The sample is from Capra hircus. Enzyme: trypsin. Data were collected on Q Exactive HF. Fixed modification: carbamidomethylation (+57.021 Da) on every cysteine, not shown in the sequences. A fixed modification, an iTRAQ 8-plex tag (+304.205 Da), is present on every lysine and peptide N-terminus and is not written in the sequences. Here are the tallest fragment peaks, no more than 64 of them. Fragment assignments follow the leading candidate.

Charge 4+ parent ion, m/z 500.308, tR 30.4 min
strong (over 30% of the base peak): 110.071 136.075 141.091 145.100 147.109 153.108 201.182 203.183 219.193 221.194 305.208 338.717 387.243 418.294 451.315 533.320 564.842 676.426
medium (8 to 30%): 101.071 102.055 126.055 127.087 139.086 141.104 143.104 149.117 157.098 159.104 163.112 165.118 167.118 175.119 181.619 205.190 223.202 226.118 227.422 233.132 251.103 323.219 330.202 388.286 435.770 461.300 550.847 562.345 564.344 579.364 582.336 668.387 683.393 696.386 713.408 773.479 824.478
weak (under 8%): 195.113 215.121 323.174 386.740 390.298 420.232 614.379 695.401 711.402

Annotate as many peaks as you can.
564.84 b4^2; 533.32 b2; 136.08 imm. Y; 451.32 y1; 418.29 b1; 387.24 y4^2; 676.43 y3; 338.72 y3^2; 562.35 y2-NH3; 773.48 y4; 696.39 b3; 435.77 y5^2; 101.07 imm. Q; 668.39 a3; 330.20 y3-NH3^2; 390.30 a1

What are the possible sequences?
1. LN[+0.9840]YKPPPQK - almost certain, 99%

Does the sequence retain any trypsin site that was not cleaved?
There are none.

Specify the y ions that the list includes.
y1, y3, y4 and y5.